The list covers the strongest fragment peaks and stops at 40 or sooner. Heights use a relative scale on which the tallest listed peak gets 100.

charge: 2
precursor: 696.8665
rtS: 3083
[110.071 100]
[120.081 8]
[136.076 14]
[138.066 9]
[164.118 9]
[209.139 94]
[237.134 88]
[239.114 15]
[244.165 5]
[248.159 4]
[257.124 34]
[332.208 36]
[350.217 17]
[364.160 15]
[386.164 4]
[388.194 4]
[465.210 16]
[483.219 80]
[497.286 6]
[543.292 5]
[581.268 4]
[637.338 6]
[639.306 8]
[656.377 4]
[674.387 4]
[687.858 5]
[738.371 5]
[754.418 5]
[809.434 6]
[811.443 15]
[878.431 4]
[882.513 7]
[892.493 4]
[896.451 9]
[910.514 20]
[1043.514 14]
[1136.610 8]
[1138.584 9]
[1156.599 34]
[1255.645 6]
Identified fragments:
  110.071 imm. H
  209.139 a2
  237.134 b2
  483.219 y4
  332.208 b3-H2O
  257.124 y2
  1156.599 y11
  910.514 b9
  350.217 b3
  465.210 y4-H2O
  364.160 int PEH
  239.114 y2-H2O
  811.443 b8
  1043.514 y10
  896.451 y9
  1138.584 y11-H2O
  1136.610 b11
  639.306 y6
  120.081 imm. F
  882.513 a9
  497.286 b4
  637.338 b12²⁺
  687.858 p-H2O²⁺
  738.371 y7
  754.418 b7
  386.164 y3
  892.493 b9-H2O
  878.431 y9-H2O
Best match: HVLFGTVGVPEHT (confidence 0.99)
Mods: none
Calculated monoisotopic mass: 1391.7197 Da
Precursor error: -0.9 ppm
Intensity explained: 90%
Bond coverage: 10 of 12
Protein match: Thy-1 membrane glycoprotein (THY1, P04216)
Protein positions: 61-73
Taxon: Homo sapiens

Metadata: Source organism: Homo sapiens. Recorded for this sample: strain: HCA2-hTert; material: primary fibroblasts; genotype: ATG7 knockout; treatment: heavy SILAC labeling (13C6 Arg, 13C6 Lys); time: 4 days of labeling; medium: SILAC MEM with 15% dialyzed FBS; setting: confluent quiescent culture. Dissociation method: HCD.